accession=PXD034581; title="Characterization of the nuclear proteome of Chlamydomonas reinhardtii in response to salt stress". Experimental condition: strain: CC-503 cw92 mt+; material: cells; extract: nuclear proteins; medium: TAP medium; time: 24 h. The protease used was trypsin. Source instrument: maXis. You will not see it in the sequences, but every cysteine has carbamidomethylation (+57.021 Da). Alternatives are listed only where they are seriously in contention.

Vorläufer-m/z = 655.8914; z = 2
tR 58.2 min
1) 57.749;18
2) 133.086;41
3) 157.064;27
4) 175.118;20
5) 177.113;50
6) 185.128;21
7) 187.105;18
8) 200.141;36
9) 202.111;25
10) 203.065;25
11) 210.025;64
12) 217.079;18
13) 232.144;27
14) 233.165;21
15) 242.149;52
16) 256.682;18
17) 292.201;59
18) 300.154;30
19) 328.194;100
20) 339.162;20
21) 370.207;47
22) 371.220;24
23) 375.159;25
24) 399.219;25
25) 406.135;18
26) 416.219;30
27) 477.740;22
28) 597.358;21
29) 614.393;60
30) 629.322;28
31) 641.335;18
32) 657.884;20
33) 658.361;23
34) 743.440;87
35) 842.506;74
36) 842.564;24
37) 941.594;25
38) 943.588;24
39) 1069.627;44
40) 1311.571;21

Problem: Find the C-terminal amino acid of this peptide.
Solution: Residue: arginine (R).

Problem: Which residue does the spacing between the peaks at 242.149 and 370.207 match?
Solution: The match is glutamine (Q): gap 128.058, residue mass 128.059.

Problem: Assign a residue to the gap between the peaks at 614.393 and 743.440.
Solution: Subtraction gives 129.047, which matches the residue mass of glutamate (E) (129.043).

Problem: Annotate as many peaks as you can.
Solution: y1 175.118, y2 232.144, y6 614.393, y7 743.440, y8 842.506, y10 1069.627, b2 242.149, b3 370.207, y3-NH3 328.194, int. VEA 300.154

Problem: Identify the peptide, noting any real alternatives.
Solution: LQQVVEAVVLGR
Reliability: secure

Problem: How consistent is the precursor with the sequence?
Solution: Computed m/z 655.8932, giving -2.7 ppm error.

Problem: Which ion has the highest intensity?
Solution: What appears at m/z 328.194 is y3-NH3, namely the last 3 residues (LGR), charge 1+ after loss of ammonia.

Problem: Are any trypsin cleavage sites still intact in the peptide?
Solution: None present.